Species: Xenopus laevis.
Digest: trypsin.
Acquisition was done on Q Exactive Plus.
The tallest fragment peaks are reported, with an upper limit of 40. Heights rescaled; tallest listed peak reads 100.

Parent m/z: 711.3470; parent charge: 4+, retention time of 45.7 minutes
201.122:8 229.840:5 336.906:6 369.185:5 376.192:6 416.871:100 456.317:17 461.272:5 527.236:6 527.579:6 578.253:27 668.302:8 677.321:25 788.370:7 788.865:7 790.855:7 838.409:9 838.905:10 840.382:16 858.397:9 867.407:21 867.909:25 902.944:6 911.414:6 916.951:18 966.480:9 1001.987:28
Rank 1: RPDGMYSRPVFGPDGTVVAYVSDSNR [90%]
Mods: none | Formula: C123H188N36O40S | Precursor error: +3.0 ppm | Intensity explained: 54% | Bonds covered: 9 of 25 | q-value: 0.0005 | Precursor neutral mass: 2841.359 Da | Residues the ladder does not order: R1-D3, G4-D14, G15-T16, S22-D23, S24-R26
Peak annotations:
y3 +SNR: 376.192
y5 +SD: 578.253
y6 +V: 677.321
y7 +Y: 840.382
y8 +A: 911.414
b3 +RPD: 369.185
b14(2+): 788.370
b16(2+) +GT: 867.407
b17(2+) +V: 916.951
b18(2+) +V: 966.480
b19(2+) +A: 1001.987
b16-H2O(2+): 858.397
int(TV): 201.122
b14(2+)+i: 788.865
b16(2+)+i: 867.909